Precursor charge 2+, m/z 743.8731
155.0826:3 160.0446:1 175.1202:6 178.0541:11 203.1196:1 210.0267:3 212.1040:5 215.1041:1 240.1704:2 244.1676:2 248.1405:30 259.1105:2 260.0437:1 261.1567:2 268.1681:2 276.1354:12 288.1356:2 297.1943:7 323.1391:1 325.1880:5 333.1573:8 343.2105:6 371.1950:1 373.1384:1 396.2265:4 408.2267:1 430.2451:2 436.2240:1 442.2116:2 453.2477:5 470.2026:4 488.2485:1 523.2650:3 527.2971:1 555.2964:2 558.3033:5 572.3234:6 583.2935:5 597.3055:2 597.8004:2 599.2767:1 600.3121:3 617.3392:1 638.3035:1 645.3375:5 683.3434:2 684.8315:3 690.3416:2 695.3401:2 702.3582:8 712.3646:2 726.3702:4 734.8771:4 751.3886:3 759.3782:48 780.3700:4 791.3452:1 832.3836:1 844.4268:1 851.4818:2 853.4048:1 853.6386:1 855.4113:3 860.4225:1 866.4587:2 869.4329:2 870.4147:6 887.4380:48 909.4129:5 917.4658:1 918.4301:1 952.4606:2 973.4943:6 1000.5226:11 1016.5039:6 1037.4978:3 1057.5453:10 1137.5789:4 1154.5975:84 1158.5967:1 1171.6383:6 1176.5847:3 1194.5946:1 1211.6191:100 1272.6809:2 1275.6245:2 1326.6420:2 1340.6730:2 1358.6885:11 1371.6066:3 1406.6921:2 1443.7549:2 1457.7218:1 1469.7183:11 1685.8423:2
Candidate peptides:
1. (+57.02)-AFGPGLQGGSAGSPAR	0.80
2. another sequence or form	0.20
Measured neutral mass: 1485.732 Da
Interpreted peaks: int GP = 155.0826, y1 = 175.1202, int GPG = 212.1040, a2 = 248.1405, int PGL = 268.1681, b2 = 276.1354, int GPGL = 325.1880, b3 = 333.1573, y3 = 343.2105, int PGLQ = 396.2265, y4 = 430.2451, int PGLQG = 453.2477, y6 = 558.3033, a6 = 572.3234, y14-18(2+) = 597.3055, y14-17(2+) = 597.8004, b6 = 600.3121, y7 = 645.3375, y8 = 702.3582, parent-18(2+) = 734.8771, y9 = 759.3782, y10-18 = 869.4329, y10-17 = 870.4147, y10 = 887.4380, y11 = 1000.5226, y12 = 1057.5453, y13-17 = 1137.5789, y13 = 1154.5975, y14-17 = 1194.5946, y14 = 1211.6191, y15-18 = 1340.6730, y15 = 1358.6885

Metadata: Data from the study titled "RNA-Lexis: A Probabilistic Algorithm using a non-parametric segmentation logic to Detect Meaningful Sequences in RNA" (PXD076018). Derived from Homo sapiens. The protease used was trypsin. MS/MS acquired on Orbitrap Exploris 480. Fragments with a clear isotope pattern were recalculated as singly charged ions.